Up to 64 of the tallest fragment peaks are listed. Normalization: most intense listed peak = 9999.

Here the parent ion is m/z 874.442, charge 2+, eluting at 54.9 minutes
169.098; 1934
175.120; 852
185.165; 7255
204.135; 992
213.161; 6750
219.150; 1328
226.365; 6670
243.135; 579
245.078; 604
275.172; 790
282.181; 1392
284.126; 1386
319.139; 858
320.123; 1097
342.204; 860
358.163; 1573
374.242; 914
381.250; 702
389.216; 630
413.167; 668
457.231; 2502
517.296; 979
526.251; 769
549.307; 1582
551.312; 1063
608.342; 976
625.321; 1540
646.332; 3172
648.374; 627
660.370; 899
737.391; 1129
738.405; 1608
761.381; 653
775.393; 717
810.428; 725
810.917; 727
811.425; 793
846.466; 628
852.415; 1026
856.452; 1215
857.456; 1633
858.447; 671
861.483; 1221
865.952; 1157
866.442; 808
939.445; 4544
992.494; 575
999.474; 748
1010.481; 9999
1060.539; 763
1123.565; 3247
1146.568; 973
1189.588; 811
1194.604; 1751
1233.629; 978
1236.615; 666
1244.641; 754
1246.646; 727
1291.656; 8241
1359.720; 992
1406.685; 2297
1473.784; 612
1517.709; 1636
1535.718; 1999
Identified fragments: 374.242: y4; 608.342: y6 +SF; 737.391: y7 +E; 852.415: y8 +D; 939.445: y9 +S; 1010.481: y10 +A; 1123.565: y11 +I; 1194.604: y12 +A; 1291.656: y13 +P; 646.332: y13^2+; 1406.685: y14 +D; 1535.718: y15 +E; 213.161: b2 +VL; 342.204: b3 +E; 457.231: b4 +D; 625.321: b6 +PA; 738.405: b7 +I; 1517.709: y15-H2O; 185.165: a2; 169.098: internal PA; 243.135: internal LE; 245.078: internal ED; 282.181: internal PAI; 284.126: internal DPA; 358.163: internal LED; 413.167: internal EDPA
Leading candidate: VLEDPAIASDESFGAVK 99%
Chemical formula: C77H122N18O28
Theoretical neutral mass: 1746.8676 Da
Bond coverage: 11 of 16
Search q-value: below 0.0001
Source protein: NAD kinase (NADK, O95544)
Position in protein: 142-158
Order not fixed by the main ion series: V1-L2, S12-F13, G14-K17

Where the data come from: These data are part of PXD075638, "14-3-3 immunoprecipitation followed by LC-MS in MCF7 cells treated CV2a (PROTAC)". The sample is from Homo sapiens. The study tests whether a molecular glue-based PROTAC (CV2a), linking a 14-3-3/ERα stabilizer to a VHL ligand, stabilizes the 14-3-3/ERα complex in cells. MCF7 cells were treated with vehicle (DMSO) or 10 µM CV2a for 6 or 24 h, and endogenous 14-3-3 was immunoprecipitated and its interactors were profiled by label-free LC-MS/MS. Recorded for this sample: strain: MCF7; material: cells; extract: pan-14-3-3 immunoprecipitation. The peptides come from proteins digested with trypsin. Instrument: Orbitrap Exploris 480; fragmentation: HCD.